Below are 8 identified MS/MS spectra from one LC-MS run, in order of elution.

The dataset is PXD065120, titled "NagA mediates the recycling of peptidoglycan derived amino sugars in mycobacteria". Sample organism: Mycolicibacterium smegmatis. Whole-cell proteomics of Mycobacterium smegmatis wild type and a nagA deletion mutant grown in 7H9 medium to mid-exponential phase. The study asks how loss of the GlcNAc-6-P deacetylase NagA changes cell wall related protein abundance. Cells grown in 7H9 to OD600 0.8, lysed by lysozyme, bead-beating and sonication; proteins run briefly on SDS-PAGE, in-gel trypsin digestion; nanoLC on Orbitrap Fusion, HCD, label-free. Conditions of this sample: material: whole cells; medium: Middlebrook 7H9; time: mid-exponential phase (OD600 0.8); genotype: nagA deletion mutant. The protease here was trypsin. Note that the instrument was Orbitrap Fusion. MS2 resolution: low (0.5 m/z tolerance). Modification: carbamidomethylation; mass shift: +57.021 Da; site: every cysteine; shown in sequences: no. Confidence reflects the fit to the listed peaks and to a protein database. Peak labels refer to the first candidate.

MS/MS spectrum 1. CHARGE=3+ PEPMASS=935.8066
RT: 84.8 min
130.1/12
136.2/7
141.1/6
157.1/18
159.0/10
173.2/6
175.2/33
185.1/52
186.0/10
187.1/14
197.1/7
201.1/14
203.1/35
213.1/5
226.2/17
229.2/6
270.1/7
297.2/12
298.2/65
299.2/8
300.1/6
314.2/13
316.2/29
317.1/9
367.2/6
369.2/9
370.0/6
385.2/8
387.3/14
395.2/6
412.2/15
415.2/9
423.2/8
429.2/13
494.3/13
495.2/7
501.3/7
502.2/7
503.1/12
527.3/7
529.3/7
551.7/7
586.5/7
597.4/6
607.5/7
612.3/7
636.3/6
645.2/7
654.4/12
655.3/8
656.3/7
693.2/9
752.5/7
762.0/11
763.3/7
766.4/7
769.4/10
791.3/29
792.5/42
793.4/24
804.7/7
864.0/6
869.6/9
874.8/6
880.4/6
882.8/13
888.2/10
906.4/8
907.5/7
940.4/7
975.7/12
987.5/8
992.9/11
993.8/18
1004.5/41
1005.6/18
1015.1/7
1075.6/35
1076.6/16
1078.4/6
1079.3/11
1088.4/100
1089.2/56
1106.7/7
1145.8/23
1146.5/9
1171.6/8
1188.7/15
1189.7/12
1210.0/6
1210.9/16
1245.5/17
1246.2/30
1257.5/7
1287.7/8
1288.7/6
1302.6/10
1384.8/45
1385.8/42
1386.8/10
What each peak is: 175.2 [y1 +R] | 423.2 [y3 +FT] | 494.3 [y4 +A] | 607.5 [y5 +L] | 792.5 [y8 +GGA] | 1004.5 [y10 +PD] | 1075.6 [y11 +A] | 1188.7 [y12 +I] | 1287.7 [y13 +V] | 1384.8 [y14 +P] | 693.2 [y14²⁺] | 882.8 [y17²⁺ +LEH] | 975.7 [y19²⁺ +AD] | 1088.4 [y21²⁺ +PQ] | 1145.8 [y22²⁺ +D] | 1245.5 [y24²⁺ +AE] | 1302.6 [y25²⁺ +I] | 203.1 [b2 +TT] | 316.2 [b3 +I] | 387.3 [b4 +A] | 157.1 [y1-H2O] | 987.5 [y10-NH3] | 1171.6 [y12-NH3] | 752.5 [y15-H2O²⁺] | 185.1 [b2-H2O] | 298.2 [b3-H2O] | 369.2 [b4-H2O] | 793.4 [y8 13C] | 1005.6 [y10 13C] | 1076.6 [y11 13C] | 1189.7 [y12 13C] | 1288.7 [y13 13C] | 1385.8 [y14 13C]
Peptide candidates: {"TTIAEDPQADLEHPVIAPDGGALAFTR": 0.99}

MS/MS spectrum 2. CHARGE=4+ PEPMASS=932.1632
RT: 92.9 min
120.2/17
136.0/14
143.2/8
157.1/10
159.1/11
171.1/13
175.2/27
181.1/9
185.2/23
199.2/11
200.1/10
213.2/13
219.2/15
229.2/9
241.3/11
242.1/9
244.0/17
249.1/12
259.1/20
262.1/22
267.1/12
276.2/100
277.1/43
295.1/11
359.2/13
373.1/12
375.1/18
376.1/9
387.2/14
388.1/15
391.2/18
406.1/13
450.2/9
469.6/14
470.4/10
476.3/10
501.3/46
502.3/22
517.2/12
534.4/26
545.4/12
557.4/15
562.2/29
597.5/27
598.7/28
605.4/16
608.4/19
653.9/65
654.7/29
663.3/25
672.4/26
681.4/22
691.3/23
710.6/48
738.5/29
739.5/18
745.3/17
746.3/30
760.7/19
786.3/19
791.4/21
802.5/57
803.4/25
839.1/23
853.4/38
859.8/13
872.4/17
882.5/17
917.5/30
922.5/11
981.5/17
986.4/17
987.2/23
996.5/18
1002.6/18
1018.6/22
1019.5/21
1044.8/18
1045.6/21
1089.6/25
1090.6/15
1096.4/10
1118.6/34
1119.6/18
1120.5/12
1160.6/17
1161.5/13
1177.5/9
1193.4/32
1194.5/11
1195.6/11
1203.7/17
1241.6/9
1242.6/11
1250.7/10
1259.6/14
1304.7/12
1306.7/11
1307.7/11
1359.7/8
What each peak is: 175.2 [y1 +R] | 276.2 [y2 +T] | 391.2 [y3 +D] | 853.4 [y6 +YWI] | 981.5 [y7 +Q] | 882.5 [y14²⁺] | 387.2 [b3 +TRE] | 663.3 [b5 +FE] | 791.4 [b6 +Q] | 359.2 [a3] | 534.4 [b4 or b8²⁺] | 672.4 [b10²⁺ or y5-H2O] | 746.3 [y18³⁺ or b11²⁺] | 1118.6 [y8 or y18²⁺] | 1304.7 [y9 or b21²⁺] | 120.2 [imm(F)] | 136.0 [imm(Y)] | 159.1 [imm(W)]
Peptide candidates: {"TREFEQM[Oxidation]EM[Oxidation]EFFVEPSTAAEWHQYWIDTR": 0.99}

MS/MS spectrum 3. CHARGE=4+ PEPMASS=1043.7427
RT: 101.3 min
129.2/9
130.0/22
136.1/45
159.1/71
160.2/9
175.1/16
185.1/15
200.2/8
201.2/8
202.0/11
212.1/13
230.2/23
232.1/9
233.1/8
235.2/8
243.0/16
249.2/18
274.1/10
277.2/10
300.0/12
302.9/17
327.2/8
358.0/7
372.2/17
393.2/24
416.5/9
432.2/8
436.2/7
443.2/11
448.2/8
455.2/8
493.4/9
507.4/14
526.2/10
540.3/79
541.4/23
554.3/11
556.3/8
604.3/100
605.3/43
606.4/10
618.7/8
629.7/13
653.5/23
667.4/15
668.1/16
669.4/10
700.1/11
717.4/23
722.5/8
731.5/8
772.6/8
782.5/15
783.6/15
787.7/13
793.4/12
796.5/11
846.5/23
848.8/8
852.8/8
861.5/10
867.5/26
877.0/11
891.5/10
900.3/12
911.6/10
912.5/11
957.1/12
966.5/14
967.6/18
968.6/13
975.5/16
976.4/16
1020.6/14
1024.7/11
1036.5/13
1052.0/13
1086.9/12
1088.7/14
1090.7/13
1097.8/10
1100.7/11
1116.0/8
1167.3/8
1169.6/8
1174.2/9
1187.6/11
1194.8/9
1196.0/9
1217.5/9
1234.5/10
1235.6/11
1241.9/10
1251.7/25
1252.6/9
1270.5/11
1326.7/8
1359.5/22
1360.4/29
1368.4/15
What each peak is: 175.1 [y1 +R] | 232.1 [y2 +G] | 604.3 [y6] | 717.4 [y7 +I] | 846.5 [y8 +E] | 975.5 [y9 +E] | 1088.7 [y10 +L] | 1251.7 [y11 +Y] | 554.3 [b5] | 667.4 [b6 +I] | 796.5 [b7 +E] | 867.5 [b8 +A] | 966.5 [b9 +V] | 1235.6 [b12 +GPD] | 1100.7 [b22²⁺] | 1368.4 [b27²⁺] | 432.2 [y4-H2O] | 455.2 [a4] | 136.1 [imm(Y)] | 159.1 [imm(W)] | 605.3 [y6 13C] | 1252.6 [y11 13C]
Peptide candidates: {"MLTHAIEAVGPDVLANTHQSGGGEDFSWYLEEIPGAM[Oxidation]GR": 0.98}

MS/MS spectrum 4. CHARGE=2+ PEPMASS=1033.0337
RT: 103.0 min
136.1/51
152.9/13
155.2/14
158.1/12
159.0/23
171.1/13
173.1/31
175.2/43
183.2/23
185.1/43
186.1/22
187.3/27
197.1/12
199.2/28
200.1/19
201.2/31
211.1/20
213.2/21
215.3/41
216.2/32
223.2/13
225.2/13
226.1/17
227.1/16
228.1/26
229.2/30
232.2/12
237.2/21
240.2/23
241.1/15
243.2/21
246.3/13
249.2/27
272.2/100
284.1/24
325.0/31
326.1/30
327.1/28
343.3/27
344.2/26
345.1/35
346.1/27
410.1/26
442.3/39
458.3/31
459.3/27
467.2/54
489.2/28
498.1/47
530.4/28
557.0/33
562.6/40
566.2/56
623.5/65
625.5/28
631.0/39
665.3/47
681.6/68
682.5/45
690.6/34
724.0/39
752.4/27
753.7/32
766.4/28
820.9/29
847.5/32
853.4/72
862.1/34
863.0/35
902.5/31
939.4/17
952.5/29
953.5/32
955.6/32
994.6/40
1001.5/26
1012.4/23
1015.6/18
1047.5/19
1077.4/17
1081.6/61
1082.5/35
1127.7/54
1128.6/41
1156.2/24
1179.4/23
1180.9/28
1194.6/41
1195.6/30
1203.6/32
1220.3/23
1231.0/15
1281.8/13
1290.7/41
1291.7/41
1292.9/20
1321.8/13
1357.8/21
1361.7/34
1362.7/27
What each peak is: 175.2 [y1 +R] | 272.2 [y2 +P] | 442.3 [y4 +GI] | 955.6 [y9] | 1127.7 [y11 +GD] | 1290.7 [y12 +Y] | 1361.7 [y13 +A] | 681.6 [y13²⁺] | 213.2 [b2 +VL] | 185.1 [a2] | 136.1 [imm(Y)] | 1128.6 [y11 13C] | 1291.7 [y12 13C] | 1362.7 [y13 13C]
Peptide candidates: {"VLTNEFAYGDVDSVLGIPR": 0.98}

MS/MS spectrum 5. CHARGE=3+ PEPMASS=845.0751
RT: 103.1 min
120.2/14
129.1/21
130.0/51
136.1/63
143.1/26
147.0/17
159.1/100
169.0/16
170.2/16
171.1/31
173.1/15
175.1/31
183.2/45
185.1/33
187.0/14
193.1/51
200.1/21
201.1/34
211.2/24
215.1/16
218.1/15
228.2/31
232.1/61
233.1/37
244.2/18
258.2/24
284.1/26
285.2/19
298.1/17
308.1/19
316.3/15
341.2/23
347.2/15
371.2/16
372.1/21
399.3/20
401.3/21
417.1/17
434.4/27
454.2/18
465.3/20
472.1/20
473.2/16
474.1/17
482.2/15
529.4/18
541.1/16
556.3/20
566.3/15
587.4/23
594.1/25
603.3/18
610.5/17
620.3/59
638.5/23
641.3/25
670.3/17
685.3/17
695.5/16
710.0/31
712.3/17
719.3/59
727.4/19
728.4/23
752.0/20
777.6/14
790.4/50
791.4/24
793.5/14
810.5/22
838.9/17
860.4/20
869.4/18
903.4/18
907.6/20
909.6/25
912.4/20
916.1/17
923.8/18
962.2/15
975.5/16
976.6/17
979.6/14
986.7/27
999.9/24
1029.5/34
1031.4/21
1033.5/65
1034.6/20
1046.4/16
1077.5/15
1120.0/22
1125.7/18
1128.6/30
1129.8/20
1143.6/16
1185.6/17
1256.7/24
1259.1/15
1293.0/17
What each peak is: 175.1 [y1 +R] | 232.1 [y2 +G] | 347.2 [y3 +D] | 620.3 [y5 +WS] | 719.3 [y6 +V] | 790.4 [y7 +A] | 976.6 [y8 +W] | 1033.5 [y9 +G] | 1029.5 [b10] | 215.1 [y2-NH3] | 417.1 [y4-NH3] | 603.3 [y5-NH3] | 1128.6 [y10-H2O] | 1185.6 [y11-H2O] | 712.3 [b7-H2O] | 129.1 [a2] | 120.2 [imm(F)] | 159.1 [imm(W)] | 791.4 [y7 13C] | 1034.6 [y9 13C] | 1129.8 [y10-H2O 13C]
Peptide candidates: {"GVFSDSHGELLTSGLGWAVWSDGR": 0.90}

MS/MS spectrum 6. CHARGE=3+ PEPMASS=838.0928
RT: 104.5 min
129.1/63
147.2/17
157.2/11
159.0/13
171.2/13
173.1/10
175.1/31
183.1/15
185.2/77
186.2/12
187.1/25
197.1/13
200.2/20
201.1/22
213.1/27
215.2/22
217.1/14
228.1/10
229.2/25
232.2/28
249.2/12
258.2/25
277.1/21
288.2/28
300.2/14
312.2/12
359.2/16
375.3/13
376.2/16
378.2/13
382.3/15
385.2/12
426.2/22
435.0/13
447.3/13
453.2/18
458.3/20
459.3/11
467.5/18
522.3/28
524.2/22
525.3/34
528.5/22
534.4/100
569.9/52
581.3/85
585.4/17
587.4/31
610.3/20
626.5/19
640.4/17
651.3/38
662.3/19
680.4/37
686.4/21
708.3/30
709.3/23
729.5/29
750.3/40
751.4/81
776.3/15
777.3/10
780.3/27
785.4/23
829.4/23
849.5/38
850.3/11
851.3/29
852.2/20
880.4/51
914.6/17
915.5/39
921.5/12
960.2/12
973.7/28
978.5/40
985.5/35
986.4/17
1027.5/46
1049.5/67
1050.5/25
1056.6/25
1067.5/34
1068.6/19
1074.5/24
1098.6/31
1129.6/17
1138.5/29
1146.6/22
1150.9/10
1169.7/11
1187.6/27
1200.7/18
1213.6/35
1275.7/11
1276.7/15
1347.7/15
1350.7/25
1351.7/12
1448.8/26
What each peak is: 147.2 [y1 +K] | 375.3 [y3 +VE] | 522.3 [y4 +M[Oxidation]] | 651.3 [y5 +E] | 750.3 [y6 +V] | 849.5 [y7 +V] | 978.5 [y8 +E] | 1049.5 [y9 +A] | 525.3 [y9²⁺] | 1150.9 [y21²⁺] | 213.1 [b2 +VL] | 921.5 [b8] | 640.4 [b12²⁺] | 1350.7 [b13 +A] | 129.1 [y1-H2O] | 258.2 [y2-H2O] | 1146.6 [b11-H2O] | 185.2 [a2] | 850.3 [y7 13C] | 1050.5 [y9 13C] | 1351.7 [b13 13C]
Peptide candidates: {"VLPPHDYVAATDAIAEVVEM[Oxidation]VEK": 0.99}

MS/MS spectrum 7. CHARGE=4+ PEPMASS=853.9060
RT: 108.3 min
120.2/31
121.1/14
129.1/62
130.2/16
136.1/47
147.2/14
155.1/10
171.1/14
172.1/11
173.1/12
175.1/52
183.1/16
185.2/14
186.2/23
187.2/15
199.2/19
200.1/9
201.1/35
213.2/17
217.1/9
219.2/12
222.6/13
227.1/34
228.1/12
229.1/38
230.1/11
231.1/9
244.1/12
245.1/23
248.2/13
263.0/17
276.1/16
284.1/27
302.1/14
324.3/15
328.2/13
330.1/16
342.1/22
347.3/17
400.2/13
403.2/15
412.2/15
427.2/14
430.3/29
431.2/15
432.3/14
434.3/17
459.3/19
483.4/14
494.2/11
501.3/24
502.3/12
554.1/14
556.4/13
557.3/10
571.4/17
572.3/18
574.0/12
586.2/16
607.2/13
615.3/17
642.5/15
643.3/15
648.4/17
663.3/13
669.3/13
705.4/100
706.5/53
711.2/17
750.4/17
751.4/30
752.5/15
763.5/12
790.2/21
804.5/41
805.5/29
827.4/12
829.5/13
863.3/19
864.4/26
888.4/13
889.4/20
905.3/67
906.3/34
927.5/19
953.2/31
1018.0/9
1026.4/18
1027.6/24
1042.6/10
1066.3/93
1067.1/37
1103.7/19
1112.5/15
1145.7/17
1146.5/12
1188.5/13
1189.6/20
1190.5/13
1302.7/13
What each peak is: 147.2 [y1 +K] | 248.2 [y2 +T] | 434.3 [y3 +W] | 571.4 [y4 +H] | 888.4 [y7 +LGF] | 1145.7 [y10 +GSL] | 804.5 [y21³⁺] | 136.1 [b2²⁺ +RN] | 400.2 [b3 +E] | 229.1 [b4²⁺ +G] | 905.3 [b7 +WFD] | 1188.5 [b10 +PEG] | 129.1 [a1 or y1-H2O] | 120.2 [imm(F)] | 906.3 [b7 13C] | 1146.5 [y10 13C]
Peptide candidates: {"RNEGWFDPEGLFQAFDEQTGSLLGFHWTK": 0.99}

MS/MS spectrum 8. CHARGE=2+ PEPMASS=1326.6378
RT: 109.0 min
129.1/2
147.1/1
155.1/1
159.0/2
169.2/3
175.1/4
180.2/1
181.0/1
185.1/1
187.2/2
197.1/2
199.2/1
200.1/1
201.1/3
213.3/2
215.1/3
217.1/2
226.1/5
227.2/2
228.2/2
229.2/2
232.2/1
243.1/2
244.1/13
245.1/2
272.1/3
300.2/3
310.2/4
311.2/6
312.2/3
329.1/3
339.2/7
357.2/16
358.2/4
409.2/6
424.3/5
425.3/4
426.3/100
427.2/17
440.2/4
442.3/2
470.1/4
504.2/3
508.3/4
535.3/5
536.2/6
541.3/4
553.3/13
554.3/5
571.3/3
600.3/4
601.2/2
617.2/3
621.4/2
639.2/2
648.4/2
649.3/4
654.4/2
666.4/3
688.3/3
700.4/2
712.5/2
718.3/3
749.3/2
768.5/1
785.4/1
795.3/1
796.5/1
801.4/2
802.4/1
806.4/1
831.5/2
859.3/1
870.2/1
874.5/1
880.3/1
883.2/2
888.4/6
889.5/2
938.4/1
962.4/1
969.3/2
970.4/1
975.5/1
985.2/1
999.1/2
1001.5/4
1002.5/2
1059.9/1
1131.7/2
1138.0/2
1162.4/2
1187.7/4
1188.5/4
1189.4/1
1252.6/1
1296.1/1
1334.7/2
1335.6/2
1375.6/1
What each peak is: 175.1 [y1 +R] | 272.1 [y2 +P] | 426.3 [y4 +PG] | 541.3 [y5 +D] | 688.3 [y6 +F] | 801.4 [y7 +I] | 1001.5 [y9 +LS] | 1334.7 [y12 +FGE] | 244.1 [b2 +EN] | 357.2 [b3 +L] | 470.1 [b4 +L] | 571.3 [b5 +T] | 311.2 [y3-H2O] | 409.2 [y4-NH3] | 226.1 [b2-H2O] | 339.2 [b3-H2O] | 553.3 [b5-H2O] | 666.4 [b6-H2O] | 442.3 [a4] | 358.2 [b3 13C] | 427.2 [y4 13C] | 802.4 [y7 13C] | 1002.5 [y9 13C] | 1335.6 [y12 13C]
Peptide candidates: {"ENLLTIM[Oxidation]GPSDMFGELSIFDPGPR": 0.85, "ENLLTIMGPSDM[Oxidation]FGELSIFDPGPR": 0.15}